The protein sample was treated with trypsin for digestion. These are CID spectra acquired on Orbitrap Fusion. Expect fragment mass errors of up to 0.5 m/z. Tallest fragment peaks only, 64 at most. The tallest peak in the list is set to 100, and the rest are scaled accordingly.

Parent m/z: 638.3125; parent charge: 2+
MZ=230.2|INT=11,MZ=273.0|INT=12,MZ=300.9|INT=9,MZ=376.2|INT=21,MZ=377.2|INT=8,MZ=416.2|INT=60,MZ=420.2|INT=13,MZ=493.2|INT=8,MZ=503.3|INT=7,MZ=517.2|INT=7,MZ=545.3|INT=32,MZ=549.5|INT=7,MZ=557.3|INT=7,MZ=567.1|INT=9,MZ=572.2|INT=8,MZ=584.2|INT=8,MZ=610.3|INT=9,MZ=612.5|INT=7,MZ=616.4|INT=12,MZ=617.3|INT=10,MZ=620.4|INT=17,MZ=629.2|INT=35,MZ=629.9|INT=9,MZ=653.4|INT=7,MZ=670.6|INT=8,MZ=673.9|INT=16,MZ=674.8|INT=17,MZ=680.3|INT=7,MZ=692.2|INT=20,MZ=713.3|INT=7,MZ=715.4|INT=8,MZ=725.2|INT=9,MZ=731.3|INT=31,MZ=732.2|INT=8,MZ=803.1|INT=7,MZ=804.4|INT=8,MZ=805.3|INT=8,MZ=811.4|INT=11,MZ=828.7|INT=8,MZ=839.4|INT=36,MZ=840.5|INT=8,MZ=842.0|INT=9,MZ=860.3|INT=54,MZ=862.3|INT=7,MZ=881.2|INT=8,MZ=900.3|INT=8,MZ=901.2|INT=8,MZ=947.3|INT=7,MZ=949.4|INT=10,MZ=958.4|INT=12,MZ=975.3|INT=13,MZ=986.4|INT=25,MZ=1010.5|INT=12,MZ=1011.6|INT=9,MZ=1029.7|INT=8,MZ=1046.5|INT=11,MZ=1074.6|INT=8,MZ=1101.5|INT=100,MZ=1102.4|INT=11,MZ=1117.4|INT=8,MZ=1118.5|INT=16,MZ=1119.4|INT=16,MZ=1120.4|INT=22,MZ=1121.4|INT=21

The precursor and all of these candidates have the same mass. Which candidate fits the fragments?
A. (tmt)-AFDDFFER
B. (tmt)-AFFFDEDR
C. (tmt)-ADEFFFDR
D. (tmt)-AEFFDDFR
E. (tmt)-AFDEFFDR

C fits best.

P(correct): 0.99
Fragment ions: 273.0 (y2-NH3 or a1), 416.2 (b2), 517.2 (a3), 545.3 (b3), 584.2 (y4), 629.2 (parent-H2O++), 692.2 (b4), 713.3 (y5-H2O), 731.3 (y5), 732.2 (y5 isotope), 839.4 (b5), 840.5 (b5 isotope), 860.3 (y6), 975.3 (y7), 986.4 (b6), 1101.5 (b7), 1102.4 (b7 isotope)